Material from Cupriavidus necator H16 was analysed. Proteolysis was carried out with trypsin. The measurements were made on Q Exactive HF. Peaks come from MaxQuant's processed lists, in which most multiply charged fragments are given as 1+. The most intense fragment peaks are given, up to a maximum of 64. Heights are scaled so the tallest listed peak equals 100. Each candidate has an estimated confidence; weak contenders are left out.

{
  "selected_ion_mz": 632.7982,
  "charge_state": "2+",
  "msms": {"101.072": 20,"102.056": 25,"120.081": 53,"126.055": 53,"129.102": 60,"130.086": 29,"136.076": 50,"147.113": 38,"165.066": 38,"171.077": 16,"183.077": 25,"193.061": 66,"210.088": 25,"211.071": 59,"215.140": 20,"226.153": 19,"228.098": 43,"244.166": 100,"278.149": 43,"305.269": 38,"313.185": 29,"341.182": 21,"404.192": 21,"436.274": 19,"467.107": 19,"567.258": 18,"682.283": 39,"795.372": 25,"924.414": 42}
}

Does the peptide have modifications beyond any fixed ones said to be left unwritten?
Yes - acetylation on the N-terminus and carbamidomethylation on C8.

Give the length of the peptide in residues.
Residue count: 10.

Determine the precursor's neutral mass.
First m/z − 1.00728, then × 2: 1263.582 Da.

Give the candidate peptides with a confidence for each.
- [+42.0106]-QGIEIDYC[+57.0215]PK [85%]
- something else [15%]

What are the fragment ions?
y1 at 147.113 | y2 at 244.166 | y3 at 404.192 | y4 at 567.258 | y5 at 682.283 | y6 at 795.372 | y7 at 924.414 | b1 at 171.077 | b2 at 228.098 | b3 at 341.182 | y1-H2O at 129.102 | y1-NH3 at 130.086 | y2-H2O at 226.153 | b2-H2O at 210.088 | b2-NH3 at 211.071 | a3 at 313.185 | imm. Q at 101.072 | imm. E at 102.056 | imm. Y at 136.076

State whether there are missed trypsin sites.
Zero.

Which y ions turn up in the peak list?
y1, y2, y3, y4, y5, y6 and y7.

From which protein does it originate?
Transcription factor zinc-finger domain-containing protein (H16_B1492, Q0K144), residues 17 to 26.

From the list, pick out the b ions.
b1, b2 and b3.